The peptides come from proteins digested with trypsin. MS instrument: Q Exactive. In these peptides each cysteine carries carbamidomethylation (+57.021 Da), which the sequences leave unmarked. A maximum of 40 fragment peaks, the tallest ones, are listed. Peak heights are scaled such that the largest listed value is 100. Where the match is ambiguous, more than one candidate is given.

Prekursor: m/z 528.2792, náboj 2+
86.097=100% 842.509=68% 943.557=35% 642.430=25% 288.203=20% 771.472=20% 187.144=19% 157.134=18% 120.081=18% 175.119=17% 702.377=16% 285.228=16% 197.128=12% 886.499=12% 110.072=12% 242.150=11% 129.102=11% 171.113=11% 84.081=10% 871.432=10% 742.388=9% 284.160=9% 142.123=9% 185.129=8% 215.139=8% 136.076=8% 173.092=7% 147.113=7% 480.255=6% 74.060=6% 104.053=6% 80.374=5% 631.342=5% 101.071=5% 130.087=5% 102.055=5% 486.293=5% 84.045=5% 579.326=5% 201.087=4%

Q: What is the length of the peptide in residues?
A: Residues: 9.

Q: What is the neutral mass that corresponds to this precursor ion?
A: 1054.544 Da, found by subtracting 1.00728 from the m/z and multiplying the difference by 2.

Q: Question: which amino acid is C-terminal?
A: Arginine, i.e. R.

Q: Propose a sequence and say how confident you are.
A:
- AIEYVTFGR - 0.99

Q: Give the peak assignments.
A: 175.119 = y1, 480.255 = y4, 579.326 = y5, 742.388 = y6, 871.432 = y7, 185.129 = b2, 157.134 = a2, 74.060 = imm. T, 84.045 = imm. E-H2O, 86.097 = imm. L/I, 102.055 = imm. E, 120.081 = imm. F, 136.076 = imm. Y
Likely also present: ITAELQIIR, charge 2, m/z 528.83; its peaks: 215.139 = b2, 288.203 = y2, 642.430 = y5, 771.472 = y6, 842.509 = y7, 943.557 = y8